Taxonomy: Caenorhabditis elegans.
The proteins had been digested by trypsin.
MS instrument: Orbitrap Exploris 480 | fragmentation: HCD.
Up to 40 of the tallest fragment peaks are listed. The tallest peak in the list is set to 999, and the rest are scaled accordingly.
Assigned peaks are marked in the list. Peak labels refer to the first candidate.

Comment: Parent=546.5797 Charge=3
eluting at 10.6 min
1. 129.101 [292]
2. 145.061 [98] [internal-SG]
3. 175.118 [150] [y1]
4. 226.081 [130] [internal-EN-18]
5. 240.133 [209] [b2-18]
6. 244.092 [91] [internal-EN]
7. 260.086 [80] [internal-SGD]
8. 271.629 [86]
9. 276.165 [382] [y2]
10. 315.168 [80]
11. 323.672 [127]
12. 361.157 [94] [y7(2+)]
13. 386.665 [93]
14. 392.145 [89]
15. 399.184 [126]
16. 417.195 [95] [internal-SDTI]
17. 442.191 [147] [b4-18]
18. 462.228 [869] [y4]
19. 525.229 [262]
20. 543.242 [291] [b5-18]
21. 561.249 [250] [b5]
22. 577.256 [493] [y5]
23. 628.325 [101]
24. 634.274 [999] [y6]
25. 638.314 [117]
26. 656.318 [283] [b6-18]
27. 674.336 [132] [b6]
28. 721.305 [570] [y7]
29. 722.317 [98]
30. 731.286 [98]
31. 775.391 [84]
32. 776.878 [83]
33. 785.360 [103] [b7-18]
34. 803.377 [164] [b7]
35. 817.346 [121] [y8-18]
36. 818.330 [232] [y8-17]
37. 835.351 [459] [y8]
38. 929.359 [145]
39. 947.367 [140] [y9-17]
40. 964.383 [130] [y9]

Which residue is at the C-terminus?
Arginine (R).

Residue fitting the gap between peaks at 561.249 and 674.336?
Observed 113.087, residue mass 113.084, matched to leucine or isoleucine (L/I).

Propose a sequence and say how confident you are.
EKSDTIENSGDGETR [99%]

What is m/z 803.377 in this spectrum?
m/z 803.377 is due to b7, that is, the first 7 residues (EKSDTIE), charge 1+.

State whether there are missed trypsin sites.
1, located after K2.

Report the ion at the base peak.
That's y6 at m/z 634.274, in other words the last 6 residues (GDGETR), charge 1+.

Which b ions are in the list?
b5, b6 and b7.